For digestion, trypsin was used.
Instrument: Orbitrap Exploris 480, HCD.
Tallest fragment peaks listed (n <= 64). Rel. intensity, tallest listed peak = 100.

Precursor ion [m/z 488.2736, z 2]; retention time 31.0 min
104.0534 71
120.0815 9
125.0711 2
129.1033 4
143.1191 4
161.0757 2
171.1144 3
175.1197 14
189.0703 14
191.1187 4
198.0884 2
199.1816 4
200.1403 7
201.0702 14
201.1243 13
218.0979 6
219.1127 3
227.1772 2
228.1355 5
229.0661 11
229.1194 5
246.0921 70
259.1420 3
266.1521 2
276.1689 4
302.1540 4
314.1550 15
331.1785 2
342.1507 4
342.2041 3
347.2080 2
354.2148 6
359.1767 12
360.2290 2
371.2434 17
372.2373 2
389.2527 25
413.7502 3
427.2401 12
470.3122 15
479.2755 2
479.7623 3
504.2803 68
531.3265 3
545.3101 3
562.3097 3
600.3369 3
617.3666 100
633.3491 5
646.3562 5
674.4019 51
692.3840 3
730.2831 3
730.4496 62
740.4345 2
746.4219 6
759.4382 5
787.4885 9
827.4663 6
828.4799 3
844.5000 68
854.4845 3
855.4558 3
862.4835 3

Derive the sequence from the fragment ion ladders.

Precursor neutral mass is 974.533 Da (m/z 488.2736, charge state 2+).

y-ion series, C-terminus onward, starting at 19.018 (water plus a proton):
y1 175.1197: +156.1019 = R
y3 371.2434: +196.1237 = possibly P + V
y4 470.3122: +99.0688 = V
y6 674.4019: +204.0897 = possibly F + G
y7 787.4885: +113.0866 = L/I
y8 844.5000: +57.0115 = G
MH+ minus the last y ion: 131.04 = M

We read the b series from the N-terminus, starting from a proton (1.007):
b2 189.0703: +188.0630 = possibly G + M, or S + T
b3 302.1540: +113.0837 = L/I
b4 359.1767: +57.0227 = G

From b 359.1767, y 470.3122 and the neutral mass: 147.06 = F

That gives MGLGFV[196.1237 Da]R; these steps do not settle the rest. Each L may be isoleucine.

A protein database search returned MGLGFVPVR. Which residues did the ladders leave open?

196.1237 = PV (calculated 196.121)
Whole peptide: calculated 974.537 Da, measured 974.533.

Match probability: 0.90
Ion assignments:
m/z 104.0534: M immonium
m/z 844.5000: y8+
m/z 674.4019: y6+
m/z 371.2434: y3+
m/z 470.3122: y4+
m/z 189.0703: b2+
m/z 175.1197: y1+
m/z 359.1767: b4+
m/z 120.0815: F immonium
m/z 787.4885: y7+
m/z 354.2148: y3-NH3+
m/z 228.1355: int. GLG
m/z 302.1540: b3+
m/z 143.1191: int. GL-CO
m/z 479.7623: precursor-NH3++
m/z 171.1144: int. GL
m/z 161.0757: a2+
m/z 479.2755: precursor-H2O++